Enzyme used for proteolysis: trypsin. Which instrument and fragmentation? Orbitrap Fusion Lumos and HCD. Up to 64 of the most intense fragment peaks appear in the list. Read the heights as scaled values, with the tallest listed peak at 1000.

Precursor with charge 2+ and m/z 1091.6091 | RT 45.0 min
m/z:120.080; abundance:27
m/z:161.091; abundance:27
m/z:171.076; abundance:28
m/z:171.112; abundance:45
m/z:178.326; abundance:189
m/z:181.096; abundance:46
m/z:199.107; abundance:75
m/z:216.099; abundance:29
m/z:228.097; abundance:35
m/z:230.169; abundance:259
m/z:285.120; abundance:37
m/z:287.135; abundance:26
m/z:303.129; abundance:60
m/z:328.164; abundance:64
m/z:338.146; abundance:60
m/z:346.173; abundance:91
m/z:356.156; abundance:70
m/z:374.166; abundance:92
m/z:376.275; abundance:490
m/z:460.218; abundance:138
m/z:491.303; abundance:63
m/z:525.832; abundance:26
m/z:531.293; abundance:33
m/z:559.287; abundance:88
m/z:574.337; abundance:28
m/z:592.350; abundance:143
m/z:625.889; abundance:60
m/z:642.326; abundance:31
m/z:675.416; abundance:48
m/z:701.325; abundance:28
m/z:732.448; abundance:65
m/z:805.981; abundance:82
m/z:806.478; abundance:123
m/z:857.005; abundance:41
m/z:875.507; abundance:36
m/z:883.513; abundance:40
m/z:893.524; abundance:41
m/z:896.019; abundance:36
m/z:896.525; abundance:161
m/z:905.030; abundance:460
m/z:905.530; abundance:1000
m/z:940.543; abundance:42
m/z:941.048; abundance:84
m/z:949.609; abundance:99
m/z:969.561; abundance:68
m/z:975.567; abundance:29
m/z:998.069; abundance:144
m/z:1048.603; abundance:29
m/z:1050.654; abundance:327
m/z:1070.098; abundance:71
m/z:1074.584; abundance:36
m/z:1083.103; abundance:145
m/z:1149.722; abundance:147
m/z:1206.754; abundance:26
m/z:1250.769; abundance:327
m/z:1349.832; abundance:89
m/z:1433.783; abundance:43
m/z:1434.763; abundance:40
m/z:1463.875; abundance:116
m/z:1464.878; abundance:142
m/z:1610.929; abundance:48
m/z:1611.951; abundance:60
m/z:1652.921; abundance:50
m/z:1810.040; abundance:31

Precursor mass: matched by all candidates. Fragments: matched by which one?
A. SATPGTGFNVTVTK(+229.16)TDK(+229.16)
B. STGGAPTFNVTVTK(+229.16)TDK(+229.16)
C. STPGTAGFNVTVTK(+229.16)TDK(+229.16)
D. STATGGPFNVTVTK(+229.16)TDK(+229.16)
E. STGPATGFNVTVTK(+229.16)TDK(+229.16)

STGGAPTFNVTVTK(+229.16)TDK(+229.16), choice B.

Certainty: 0.99
Annotated peaks: 120.080 (imm(F)), 161.091 (a2), 171.076 (b2-18), 171.112 (int(PT-28)), 181.096 (int(PT-18)), 199.107 (int(PT)), 216.099 (int(TGG)), 228.097 (b3-18), 230.169 (whole tag), 285.120 (b4-18), 287.135 (int(TGGA)), 303.129 (b4), 346.173 (a5), 356.156 (b5-18), 374.166 (b5), 376.275 (y1), 460.218 (int(PTFN)), 491.303 (y2), 559.287 (int(PTFNV)), 574.337 (y3-18), 592.350 (y3), 675.416 (y8^2), 701.325 (b8-18), 732.448 (y9^2), 805.981 (y10^2), 806.478 (y10^2 isotope), 896.019 (y12-18^2), 896.525 (y12-17^2), 905.030 (y12^2), 940.543 (y13^2), 941.048 (y13^2 isotope), 949.609 (y4), 1050.654 (y5), 1083.103 (p-17^2), 1149.722 (y6), 1250.769 (y7), 1349.832 (y8), 1463.875 (y9), 1464.878 (y9 isotope), 1610.929 (y10)